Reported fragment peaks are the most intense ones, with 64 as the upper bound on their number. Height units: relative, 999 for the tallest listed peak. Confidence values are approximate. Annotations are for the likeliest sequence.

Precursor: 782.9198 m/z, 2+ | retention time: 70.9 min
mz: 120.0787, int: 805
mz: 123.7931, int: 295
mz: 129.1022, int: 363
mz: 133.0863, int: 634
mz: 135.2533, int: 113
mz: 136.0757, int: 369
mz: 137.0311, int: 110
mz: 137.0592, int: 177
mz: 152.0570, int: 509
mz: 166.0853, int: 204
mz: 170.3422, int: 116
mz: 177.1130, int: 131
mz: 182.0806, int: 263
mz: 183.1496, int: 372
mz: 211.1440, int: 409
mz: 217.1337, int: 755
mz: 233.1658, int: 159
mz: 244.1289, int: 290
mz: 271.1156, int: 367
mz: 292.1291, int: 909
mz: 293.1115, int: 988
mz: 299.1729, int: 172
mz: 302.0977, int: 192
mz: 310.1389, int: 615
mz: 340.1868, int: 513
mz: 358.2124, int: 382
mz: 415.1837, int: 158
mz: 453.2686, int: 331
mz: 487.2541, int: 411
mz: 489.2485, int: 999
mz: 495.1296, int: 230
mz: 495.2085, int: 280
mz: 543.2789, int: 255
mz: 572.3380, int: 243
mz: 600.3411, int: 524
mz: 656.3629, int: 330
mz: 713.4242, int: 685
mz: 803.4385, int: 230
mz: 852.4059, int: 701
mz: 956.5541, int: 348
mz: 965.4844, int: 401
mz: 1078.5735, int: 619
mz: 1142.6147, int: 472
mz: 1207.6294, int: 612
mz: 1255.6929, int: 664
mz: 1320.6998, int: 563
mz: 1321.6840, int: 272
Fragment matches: 182.0806 y1 +Y | 310.1389 y2 +Q | 852.4059 y7 | 965.4844 y8 +L | 1078.5735 y9 +L | 1207.6294 y10 +E | 1320.6998 y11 +L | 358.2124 b3 +FPL | 487.2541 b4 +E | 600.3411 b5 +L | 713.4242 b6 +L | 956.5541 b8 +KD | 1142.6147 b10 +EG | 1255.6929 b11 +L | 292.1291 y2-H2O | 293.1115 y2-NH3 | 217.1337 a2 | 183.1496 internal PL-CO | 211.1440 internal PL | 244.1289 internal KD | 299.1729 internal GLQ | 302.0977 internal DEG | 340.1868 internal PLE | 415.1837 internal DEGL | 453.2686 internal PLEL | 120.0787 Imm-F | 136.0757 Imm-Y
Possible peptides:
* FPLELLKDEGLQY (very high, 99%)
Modifications: none
Bonds covered: 9 of 12
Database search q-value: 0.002
Protein: Leucine-rich repeat-containing protein 28 (LRRC28, Q86X40)
Species: Homo sapiens

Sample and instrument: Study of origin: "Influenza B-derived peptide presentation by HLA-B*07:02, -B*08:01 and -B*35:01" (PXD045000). Species: Homo sapiens. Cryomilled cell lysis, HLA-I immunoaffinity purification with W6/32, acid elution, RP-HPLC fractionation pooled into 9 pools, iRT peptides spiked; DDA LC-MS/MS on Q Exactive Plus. Sample details: strain: C1R.B*35:01; material: B-lymphoblastoid cells; genotype: transfected with HLA-B*35:01; treatment: uninfected; extract: HLA class I peptides immunopurified with W6/32 antibody; fraction: pool 8. No digest: the peptides were measured without adding a protease.